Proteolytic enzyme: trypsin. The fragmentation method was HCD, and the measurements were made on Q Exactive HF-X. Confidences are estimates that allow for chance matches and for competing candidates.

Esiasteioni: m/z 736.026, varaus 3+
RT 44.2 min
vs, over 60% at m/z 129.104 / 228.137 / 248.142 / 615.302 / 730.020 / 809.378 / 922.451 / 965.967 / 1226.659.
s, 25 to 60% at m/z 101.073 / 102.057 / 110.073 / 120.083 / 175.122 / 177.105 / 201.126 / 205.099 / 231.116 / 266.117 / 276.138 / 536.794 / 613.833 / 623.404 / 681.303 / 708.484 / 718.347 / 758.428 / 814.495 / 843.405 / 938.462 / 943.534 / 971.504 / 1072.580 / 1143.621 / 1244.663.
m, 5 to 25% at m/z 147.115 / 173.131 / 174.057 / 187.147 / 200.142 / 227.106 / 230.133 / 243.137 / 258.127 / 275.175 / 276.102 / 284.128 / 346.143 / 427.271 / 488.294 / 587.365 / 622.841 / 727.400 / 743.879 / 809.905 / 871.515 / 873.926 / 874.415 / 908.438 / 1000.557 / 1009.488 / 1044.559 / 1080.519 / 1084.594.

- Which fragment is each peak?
  147.115 y1 +K | 275.175 y3 +GA | 843.405 y8 | 971.504 y9 +K | 1084.594 y10 +I | 743.879 y13²⁺ +C(+57.02)EI | 873.926 y15²⁺ +EM | 922.451 y16²⁺ +P | 615.302 y16³⁺ | 965.967 y17²⁺ +S | 276.138 b2 +QF | 129.104 y1-H2O | 200.142 y2-H2O | 201.126 y2-NH3 | 258.127 b2-H2O | 346.143 b3-NH3 | 101.073 a1 | 248.142 a2 | 730.020 precursor-H2O³⁺ | 102.057 imm. E | 110.073 imm. H | 120.083 imm. F

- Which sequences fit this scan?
    QFSPEMC(+57.02)EIIKDNTTHGAK	0.99